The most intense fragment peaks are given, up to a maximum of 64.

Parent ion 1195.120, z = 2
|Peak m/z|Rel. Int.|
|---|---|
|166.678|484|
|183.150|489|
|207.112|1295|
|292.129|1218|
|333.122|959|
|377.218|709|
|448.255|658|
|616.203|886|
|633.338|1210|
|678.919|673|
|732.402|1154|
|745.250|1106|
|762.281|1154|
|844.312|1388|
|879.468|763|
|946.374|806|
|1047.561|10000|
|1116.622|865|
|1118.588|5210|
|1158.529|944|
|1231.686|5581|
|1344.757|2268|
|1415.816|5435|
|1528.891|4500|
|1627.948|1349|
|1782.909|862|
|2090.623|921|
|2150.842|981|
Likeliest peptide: AM[Oxidation]NEGNEVIAILAPAFVGQFGPK [near certain]
Elemental formula: C108H169N27O32S
Monoisotopic mass: 2388.2148 Da
Bond coverage: 12 of 22
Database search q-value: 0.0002
From protein: 4Fe-4S binding domain protein (ANACAC_03651, B0MJ46)
Taxon: Anaerostipes caccae
Observed mass: 2388.225 Da
Fragment assignments:
* 448.255 = y(4)
* 633.338 = y(6) +GQ
* 732.402 = y(7) +V
* 879.468 = y(8) +F
* 1047.561 = y(10) +PA
* 1118.588 = y(11) +A
* 1231.686 = y(12) +L
* 1344.757 = y(13) +I
* 1415.816 = y(14) +A
* 1528.891 = y(15) +I
* 1627.948 = y(16) +V
* 333.122 = b(3) +AM[Oxidation]N
* 762.281 = b(7)
* 1158.529 = b(11)
* 616.203 = b(6)-NH3
* 745.250 = b(7)-NH3
* 844.312 = b(8)-NH3

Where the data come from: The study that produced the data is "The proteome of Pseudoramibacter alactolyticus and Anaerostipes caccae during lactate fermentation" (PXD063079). Organisms in this study: Anaerostipes caccae and Pseudoramibacter alactolyticus. The sample: material: cells; time: mid-exponential phase. The peptides come from proteins digested with trypsin. Fragment spectra were generated by HCD and measured on Q Exactive.